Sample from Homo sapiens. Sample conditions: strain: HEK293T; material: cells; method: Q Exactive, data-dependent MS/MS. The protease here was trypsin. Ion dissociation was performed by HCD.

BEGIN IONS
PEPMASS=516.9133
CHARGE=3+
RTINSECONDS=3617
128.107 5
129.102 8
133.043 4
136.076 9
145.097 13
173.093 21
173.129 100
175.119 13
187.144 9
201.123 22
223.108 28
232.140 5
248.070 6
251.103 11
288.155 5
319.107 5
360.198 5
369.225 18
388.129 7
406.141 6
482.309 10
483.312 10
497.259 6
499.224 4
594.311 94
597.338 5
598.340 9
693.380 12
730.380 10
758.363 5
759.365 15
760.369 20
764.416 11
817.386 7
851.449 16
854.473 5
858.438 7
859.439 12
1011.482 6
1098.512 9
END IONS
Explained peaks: y1 +R 175.12, y2 +G 232.14, y3 +Q 360.20, y4 +H 497.26, y5 +P 594.31, y6 +V 693.38, y7 +A 764.42, y8 +S 851.45, y9 +C(cam) 1011.48, y10 +S 1098.51, b2 +SI 201.12, b3 +S 288.16, a2 173.13, int(SY-CO) 223.11, int(SC(cam)) 248.07, int(SY) 251.10, int(C(cam)SA) 319.11, int(SC(cam)SA) 406.14, imm. C(cam) 133.04, imm. Y 136.08
Shortlist: {"SISYSC(cam)SAVPHQGR": "99%"}
Elemental formula: C64H101N21O22S
Bond coverage: 12 of 13
Protein match: GATOR2 complex protein MIOS (MIOS, Q9NXC5)